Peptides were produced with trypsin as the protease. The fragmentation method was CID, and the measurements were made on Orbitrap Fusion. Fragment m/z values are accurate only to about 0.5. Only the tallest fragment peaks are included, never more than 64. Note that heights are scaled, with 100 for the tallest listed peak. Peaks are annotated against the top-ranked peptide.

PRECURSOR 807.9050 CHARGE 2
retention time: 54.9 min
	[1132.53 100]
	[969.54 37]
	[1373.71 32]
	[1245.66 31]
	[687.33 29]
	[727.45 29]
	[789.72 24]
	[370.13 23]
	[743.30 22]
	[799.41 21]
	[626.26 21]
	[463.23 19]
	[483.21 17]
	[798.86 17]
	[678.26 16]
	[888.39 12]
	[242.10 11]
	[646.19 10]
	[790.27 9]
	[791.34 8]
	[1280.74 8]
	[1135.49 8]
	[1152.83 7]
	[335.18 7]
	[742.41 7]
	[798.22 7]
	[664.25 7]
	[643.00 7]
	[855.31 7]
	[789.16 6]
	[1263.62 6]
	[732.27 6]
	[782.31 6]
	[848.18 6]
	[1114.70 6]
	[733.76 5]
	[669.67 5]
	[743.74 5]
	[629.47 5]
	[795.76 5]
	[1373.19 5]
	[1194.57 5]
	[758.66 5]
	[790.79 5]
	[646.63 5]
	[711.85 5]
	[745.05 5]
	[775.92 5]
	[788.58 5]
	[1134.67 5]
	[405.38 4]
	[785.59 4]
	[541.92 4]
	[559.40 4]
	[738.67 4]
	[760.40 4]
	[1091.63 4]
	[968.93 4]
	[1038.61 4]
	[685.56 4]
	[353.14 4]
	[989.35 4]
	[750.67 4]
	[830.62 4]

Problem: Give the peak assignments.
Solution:
- 335.18: y3
- 463.23: y5
- 626.26: y6
- 727.45: y7
- 855.31: y8
- 969.54: y9
- 1132.53: y10
- 1245.66: y11
- 1373.71: y12
- 687.33: y12^2
- 242.10: b2
- 370.13: b3
- 483.21: b4
- 646.19: b5
- 760.40: b6
- 888.39: b7
- 989.35: b8
- 1280.74: b11
- 678.26: y12-H2O^2
- 353.14: b3-NH3
- 629.47: b5-NH3
- 742.41: b6-H2O
- 743.30: b6-NH3
- 1134.67: b9-H2O
- 1135.49: b9-NH3
- 1263.62: b11-NH3
- 732.27: a6
- 798.86: parent-H2O^2

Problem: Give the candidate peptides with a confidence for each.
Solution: LQQIYNQTYGATSK (confidence 99%)

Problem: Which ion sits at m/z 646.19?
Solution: It is b5 at m/z 646.19: the first 5 residues (LQQIY), charge 1+.

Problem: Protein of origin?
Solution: SAP domain-containing protein (AB1Y20_009436, A0AB34K5P4), residues 473 to 486.

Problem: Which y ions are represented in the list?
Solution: y3, y5, y6, y7, y8, y9, y10, y11 and y12.